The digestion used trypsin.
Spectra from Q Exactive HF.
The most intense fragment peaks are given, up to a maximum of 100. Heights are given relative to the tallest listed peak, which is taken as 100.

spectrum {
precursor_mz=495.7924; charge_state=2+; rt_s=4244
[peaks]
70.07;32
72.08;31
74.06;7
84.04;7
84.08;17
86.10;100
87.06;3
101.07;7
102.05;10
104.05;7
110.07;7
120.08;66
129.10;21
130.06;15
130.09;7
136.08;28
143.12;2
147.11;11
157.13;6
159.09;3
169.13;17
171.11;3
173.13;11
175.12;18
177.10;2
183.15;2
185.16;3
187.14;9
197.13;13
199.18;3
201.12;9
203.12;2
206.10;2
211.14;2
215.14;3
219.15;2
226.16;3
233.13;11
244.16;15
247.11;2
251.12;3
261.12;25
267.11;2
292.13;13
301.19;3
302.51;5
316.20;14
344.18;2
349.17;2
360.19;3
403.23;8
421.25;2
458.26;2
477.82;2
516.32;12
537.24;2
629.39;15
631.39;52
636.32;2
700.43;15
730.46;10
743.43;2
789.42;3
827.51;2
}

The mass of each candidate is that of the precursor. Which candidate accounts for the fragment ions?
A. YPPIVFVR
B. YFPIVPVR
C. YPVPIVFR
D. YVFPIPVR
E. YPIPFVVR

C, namely YPVPIVFR. Matched b and y fragment ions: 5 for A, 2 for B, 8 for C, 2 for D and 4 for E.

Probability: 0.99
Interpreted peaks:
mz,ion
86.10,Imm-L/I
120.08,Imm-F
631.39,y5
70.07,Imm-P
72.08,Imm-V
136.08,Imm-Y
261.12,b2
175.12,y1
169.13,internal-PV-CO
316.20,y5++
197.13,internal-PV
233.13,a2
730.46,y6
360.19,b3
421.25,y3
827.51,y7
211.14,internal-PI
183.15,internal-PI-CO